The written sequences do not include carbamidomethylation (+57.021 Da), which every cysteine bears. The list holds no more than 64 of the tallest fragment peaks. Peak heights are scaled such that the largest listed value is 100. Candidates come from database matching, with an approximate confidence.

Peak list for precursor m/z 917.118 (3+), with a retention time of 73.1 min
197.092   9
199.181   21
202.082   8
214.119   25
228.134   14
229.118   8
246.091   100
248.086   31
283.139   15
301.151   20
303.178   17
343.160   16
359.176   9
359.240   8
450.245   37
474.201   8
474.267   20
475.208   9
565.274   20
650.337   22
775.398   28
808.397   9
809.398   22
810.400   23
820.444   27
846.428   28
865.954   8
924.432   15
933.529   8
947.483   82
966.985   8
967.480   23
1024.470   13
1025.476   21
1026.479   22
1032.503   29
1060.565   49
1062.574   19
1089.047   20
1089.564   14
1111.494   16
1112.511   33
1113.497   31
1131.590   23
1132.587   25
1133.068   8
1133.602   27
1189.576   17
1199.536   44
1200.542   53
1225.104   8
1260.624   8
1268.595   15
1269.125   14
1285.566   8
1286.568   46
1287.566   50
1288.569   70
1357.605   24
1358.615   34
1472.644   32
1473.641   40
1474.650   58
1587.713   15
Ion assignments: y9 = 947.483 | y10 = 1060.565 | y20++ = 1032.503 | y8 = 846.428 | y7 = 775.398 | b2 = 214.119 | y11 M+1 = 1132.587 | y11 = 1131.590 | y4 = 474.267 | y21++ = 1089.047 | b3 = 301.151 | y23++ = 1189.576 | b3-H2O = 283.139 | b2-NH3 = 197.092 | y24++ = 1225.104 | y3 = 359.240 | y19++ = 966.985 | y17++ = 865.954
Sequence: VNSANSLMSDTAGKNQAITASVDDALR, 99%
PTMs: none
Theoretical neutral mass: 2748.3348 Da
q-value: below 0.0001
Species: Paracoccus denitrificans
Neutral mass: 2748.332 Da
Residues whose order the peaks leave open: V1-N2, N5-S6, S9-D10, T11-Q16, S21-D23, A25-R27
Apparently also in the isolation window: LLDDDEAEIAVSVSETK/2 at m/z 917.45, with y6 = 650.337 | y8 = 820.444 | y9 = 933.529 | y10 = 1062.574 | y11 = 1133.602

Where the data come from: The sample was sourced from Paracoccus denitrificans PD1222. Recorded for this sample: strain: PD1222; material: cells; time: mid-exponential phase; extract: SDS lysate, tryptic peptides (SP3). Protein cleavage by trypsin. The data come from Q Exactive.